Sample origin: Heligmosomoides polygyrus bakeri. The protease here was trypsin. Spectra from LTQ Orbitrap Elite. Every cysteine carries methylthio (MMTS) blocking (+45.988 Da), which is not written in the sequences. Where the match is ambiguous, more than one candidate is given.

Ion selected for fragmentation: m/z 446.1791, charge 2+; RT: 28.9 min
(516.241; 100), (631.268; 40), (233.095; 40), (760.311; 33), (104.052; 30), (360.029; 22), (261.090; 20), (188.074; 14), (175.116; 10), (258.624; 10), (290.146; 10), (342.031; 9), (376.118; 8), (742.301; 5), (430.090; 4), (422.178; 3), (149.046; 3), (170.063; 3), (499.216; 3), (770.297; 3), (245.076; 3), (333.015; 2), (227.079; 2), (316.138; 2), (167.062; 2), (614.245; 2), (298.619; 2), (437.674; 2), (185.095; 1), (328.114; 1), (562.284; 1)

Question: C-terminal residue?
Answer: Arginine (R).

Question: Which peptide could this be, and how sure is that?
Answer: MEDPEDR (very high, 98%)

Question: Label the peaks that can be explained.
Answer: 175.116 -> y(1), 290.146 -> y(2), 516.241 -> y(4), 258.624 -> y(4) 2+, 631.268 -> y(5), 316.138 -> y(5) 2+, 760.311 -> y(6), 261.090 -> b(2), 376.118 -> b(3), 499.216 -> y(4)-NH3, 614.245 -> y(5)-NH3, 742.301 -> y(6)-H2O, 233.095 -> a(2), 245.076 -> int ED, 104.052 -> immonium M

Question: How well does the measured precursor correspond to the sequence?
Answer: Computed m/z 446.1793, giving -0.4 ppm error.